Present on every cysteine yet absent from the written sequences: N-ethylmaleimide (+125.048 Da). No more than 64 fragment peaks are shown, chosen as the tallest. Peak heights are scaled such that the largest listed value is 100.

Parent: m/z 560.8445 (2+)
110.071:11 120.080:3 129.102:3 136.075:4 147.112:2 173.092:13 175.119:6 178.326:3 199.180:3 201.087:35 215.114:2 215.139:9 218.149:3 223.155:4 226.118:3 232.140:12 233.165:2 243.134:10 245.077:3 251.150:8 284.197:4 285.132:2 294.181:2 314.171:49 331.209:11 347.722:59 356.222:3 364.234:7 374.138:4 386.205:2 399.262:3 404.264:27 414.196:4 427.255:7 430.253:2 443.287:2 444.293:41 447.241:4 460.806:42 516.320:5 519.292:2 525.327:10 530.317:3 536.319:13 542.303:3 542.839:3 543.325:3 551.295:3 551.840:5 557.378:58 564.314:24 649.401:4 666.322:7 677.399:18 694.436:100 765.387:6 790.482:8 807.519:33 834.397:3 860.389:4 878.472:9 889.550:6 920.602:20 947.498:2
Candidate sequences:
1) AELLHILVGR | confident, 99%
Mods: none
Calculated monoisotopic mass: 1119.6764 Da
Precursor error: -1.8 ppm
Matched intensity: 84%
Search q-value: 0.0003
Measured neutral mass: 1119.674 Da
Fragment ions: 110.071 imm H, 173.092 a2, 175.119 y1, 201.087 b2, 215.114 y2-NH3, 223.155 int. LH-CO, 232.140 y2, 251.150 int. LH, 314.171 b3, 331.209 y3, 347.722 y6^2+, 364.234 int. LLH, 399.262 a4, 404.264 y7^2+, 427.255 b4, 444.293 y4, 460.806 y8^2+, 516.320 y9-H2O^2+, 525.327 y9^2+, 536.319 a5, 551.840 p-H2O^2+, 557.378 y5, 564.314 b5, 649.401 a6, 677.399 b6, 694.436 y6, 790.482 b7, 807.519 y7, 889.550 b8, 920.602 y8
Probably co-isolated: LELVDFGATR, charge 2, m/z 560.80; its peaks: 243.134 b2, 551.295 y5, 666.322 y6, 765.387 y7, 878.472 y8

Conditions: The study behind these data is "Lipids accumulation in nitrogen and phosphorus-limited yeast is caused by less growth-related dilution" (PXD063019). The study covers Yarrowia lipolytica and Rhodotorula toruloides. Conditions of this sample: strain: IFO0880; material: cells; method: label-free data-dependent acquisition, Orbitrap Fusion Lumos. Enzyme used for proteolysis: trypsin. The fragmentation method was HCD.